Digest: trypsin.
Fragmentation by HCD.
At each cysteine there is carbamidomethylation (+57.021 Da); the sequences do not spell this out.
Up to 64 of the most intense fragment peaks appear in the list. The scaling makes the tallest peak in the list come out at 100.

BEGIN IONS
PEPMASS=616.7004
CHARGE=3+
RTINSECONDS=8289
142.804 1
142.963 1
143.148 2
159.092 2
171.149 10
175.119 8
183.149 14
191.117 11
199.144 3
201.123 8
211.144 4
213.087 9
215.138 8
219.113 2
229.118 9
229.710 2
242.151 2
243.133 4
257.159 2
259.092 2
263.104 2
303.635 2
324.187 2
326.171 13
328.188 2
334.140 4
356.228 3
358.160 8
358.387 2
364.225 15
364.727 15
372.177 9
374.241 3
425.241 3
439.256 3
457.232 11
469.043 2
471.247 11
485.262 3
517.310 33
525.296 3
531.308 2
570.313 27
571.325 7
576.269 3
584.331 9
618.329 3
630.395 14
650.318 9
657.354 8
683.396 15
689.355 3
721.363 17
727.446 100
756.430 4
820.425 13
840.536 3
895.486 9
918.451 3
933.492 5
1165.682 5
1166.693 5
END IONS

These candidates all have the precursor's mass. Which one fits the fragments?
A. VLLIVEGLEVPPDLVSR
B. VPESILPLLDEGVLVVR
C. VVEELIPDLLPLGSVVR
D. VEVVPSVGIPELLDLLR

C
The counts of b and y ions that match are 1 for A, 2 for B, 13 for C and 3 for D.

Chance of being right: 0.99
Assignments: a2 at 171.15; y1 at 175.12; IP-CO internal at 183.15; b2 at 199.14; VE-CO internal at 201.12; IP internal at 211.14; PD internal at 213.09; EL-CO internal at 215.14; VE internal at 229.12; EL internal at 243.13; y2-NH3 at 257.16; EE internal at 259.09; IPD internal at 326.17; b3 at 328.19; y3-NH3 at 356.23; VEE internal at 358.16; y7++ at 364.23; EEL internal at 372.18; LIPD internal at 439.26; b4 at 457.23; VEEL internal at 471.25; EELI internal at 485.26; y5 at 517.31; b5 at 570.31; y6 at 630.40; b6 at 683.40; y7 at 727.45; y8 at 840.54; b8 at 895.49; y11 at 1165.68; y11 13C at 1166.69
Further peaks fit a co-eluting peptide: AFDIEIVEIVAM(ox)ENLK (3+, m/z 617.33): b2 at 219.11; b3 at 334.14; y3 at 374.24; b5 at 576.27; y5 at 650.32; b6 at 689.36; y7 at 820.43